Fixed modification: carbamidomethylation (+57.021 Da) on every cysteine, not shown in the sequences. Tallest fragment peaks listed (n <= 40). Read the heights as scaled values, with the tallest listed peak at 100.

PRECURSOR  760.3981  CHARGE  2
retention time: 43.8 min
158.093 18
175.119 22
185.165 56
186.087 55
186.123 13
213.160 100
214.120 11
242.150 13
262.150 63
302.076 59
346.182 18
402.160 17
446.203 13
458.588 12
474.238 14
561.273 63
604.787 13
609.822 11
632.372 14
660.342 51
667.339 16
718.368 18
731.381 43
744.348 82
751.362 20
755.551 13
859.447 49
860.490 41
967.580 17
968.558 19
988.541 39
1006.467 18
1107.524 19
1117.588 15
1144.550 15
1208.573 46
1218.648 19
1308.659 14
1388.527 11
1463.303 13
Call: VIVTTM[+15.9949]QAVSGAGNR
ID confidence: 99%
Modified residues: oxidation on M6 | Molecular formula: C62H110N20O22S | Precursor mass error: -0.5 ppm | Explained intensity: 51% | Bonds covered: 11 of 14 | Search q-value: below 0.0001 | Protein match: Aspartate-semialdehyde dehydrogenase (asd, A0A3S6QPN3) | Protein's organism: Liquorilactobacillus hordei | Order not shown by the fragments: V1-I2, G11-A12, G13-N14
Assignments:
m/z 158.093: y1-NH3
m/z 175.119: y1
m/z 185.165: a2
m/z 186.087: int(GAG)
m/z 213.160: b2
m/z 346.182: y3
m/z 446.203: int(M[+15.9949]QAV)
m/z 474.238: y5
m/z 561.273: y6
m/z 604.787: y12(2+)
m/z 660.342: y7
m/z 731.381: y8
m/z 859.447: y9
m/z 1006.467: y10
m/z 1107.524: y11
m/z 1208.573: y12

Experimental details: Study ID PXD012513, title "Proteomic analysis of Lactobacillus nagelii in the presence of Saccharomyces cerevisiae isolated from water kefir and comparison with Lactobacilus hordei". The sample: organism: Liquorilactobacillus hordei; strain: TMW 1.1822; material: whole culture cells; treatment: none (single culture); time: 10 hour; medium: water kefir medium. The protein sample was treated with trypsin for digestion. These are HCD spectra acquired on Q Exactive HF.